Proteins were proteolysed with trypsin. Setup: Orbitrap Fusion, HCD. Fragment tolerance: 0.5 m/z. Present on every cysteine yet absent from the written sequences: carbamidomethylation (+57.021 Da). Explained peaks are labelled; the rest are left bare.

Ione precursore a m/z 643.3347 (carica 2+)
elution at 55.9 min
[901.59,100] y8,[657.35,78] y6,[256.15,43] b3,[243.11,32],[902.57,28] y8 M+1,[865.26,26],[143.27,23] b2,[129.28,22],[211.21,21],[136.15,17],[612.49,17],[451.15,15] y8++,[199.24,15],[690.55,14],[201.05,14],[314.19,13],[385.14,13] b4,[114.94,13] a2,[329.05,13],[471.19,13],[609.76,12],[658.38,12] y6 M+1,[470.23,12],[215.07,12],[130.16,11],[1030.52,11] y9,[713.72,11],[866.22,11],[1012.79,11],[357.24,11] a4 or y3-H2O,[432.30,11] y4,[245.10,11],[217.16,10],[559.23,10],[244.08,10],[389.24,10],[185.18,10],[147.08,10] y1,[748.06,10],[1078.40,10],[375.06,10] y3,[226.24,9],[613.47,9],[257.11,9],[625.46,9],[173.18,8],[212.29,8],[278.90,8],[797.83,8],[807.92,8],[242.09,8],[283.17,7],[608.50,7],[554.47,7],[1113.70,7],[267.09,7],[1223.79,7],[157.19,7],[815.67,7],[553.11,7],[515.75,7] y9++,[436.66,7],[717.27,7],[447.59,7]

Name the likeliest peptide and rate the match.
AALEPFPQGPMK
Estimated confidence: 0.99
Close rivals: none close

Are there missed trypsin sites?
No missed cleavages.

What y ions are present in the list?
y1, y3, y4, y6, y8 and y9.

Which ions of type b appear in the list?
b2, b3 and b4.